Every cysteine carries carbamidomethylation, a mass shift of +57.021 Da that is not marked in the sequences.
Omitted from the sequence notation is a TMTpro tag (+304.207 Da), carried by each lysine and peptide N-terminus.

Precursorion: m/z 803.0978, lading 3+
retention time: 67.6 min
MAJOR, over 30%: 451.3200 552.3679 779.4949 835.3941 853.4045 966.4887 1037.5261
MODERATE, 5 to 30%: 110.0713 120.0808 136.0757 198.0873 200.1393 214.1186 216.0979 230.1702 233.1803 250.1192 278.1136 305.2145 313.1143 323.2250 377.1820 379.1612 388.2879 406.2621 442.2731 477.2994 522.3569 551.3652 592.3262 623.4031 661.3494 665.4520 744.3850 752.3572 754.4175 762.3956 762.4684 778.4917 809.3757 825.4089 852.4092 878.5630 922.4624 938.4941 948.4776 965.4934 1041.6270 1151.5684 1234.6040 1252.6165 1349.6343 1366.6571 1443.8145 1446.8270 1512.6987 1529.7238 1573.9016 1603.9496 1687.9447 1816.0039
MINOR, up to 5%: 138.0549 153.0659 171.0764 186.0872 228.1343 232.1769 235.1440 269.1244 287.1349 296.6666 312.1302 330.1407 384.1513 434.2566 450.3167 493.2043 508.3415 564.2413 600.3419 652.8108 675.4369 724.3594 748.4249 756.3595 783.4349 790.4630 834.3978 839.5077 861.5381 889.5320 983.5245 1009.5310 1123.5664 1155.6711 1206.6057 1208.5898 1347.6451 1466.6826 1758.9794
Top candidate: TAN(+0.98)CTLANTNYVNITK
Confidence: 0.99
PTMs: deamidation on N3; Elemental formula: C91[13C]14H173N23[15N]4O34S; Share of listed intensity explained: 73%; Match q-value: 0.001; Protein's organism: Rattus norvegicus; Measured neutral mass: 2406.272 Da
Interpreted peaks:
  451.32 y1+
  552.37 y2+
  665.45 y3+
  779.49 y4+
  878.56 y5+
  1041.63 y6+
  1155.67 y7+
  406.26 b1+
  477.30 b2+
  592.33 b3+
  752.36 b4+
  853.40 b5+
  966.49 b6+
  1037.53 b7+
  1151.57 b8+
  1252.62 b9+
  1366.66 b10+
  1529.72 b11+
  762.47 y4-NH3+
  861.54 y5-NH3+
  835.39 b5-H2O+
  948.48 b6-H2O+
  1234.60 b9-H2O+
  1349.63 b10-NH3+
  1512.70 b11-NH3+
  724.36 a4+
  825.41 a5+
  938.49 a6+
  1009.53 a7+
  1123.57 a8+
  186.09 int(AN)
  198.09 int(NT-H2O)
  200.14 int(NI-CO)
  214.12 int(VN)
  216.10 int(NT)
  228.13 int(NI)
  250.12 int(NY-CO)
  269.12 int(ANT-H2O)
  278.11 int(NY)
  287.13 int(ANT)
  312.13 int(NTN-H2O)
  330.14 int(NTN)
  377.18 int(NYV)
  379.16 int(TNY)
  493.20 int(NTNY)
  136.08 immonium Y
  305.21 tag ion

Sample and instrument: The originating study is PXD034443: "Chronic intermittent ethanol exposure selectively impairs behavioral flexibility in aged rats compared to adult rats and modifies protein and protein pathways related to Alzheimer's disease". The biological source of the sample is Rattus norvegicus. Sample conditions: material: hippocampus; time: aged (70 weeks old at start); tmt mix: ethanol gavage and water gavage rats; fraction: 4. Protein cleavage by trypsin. Instrument of acquisition: Q Exactive HF.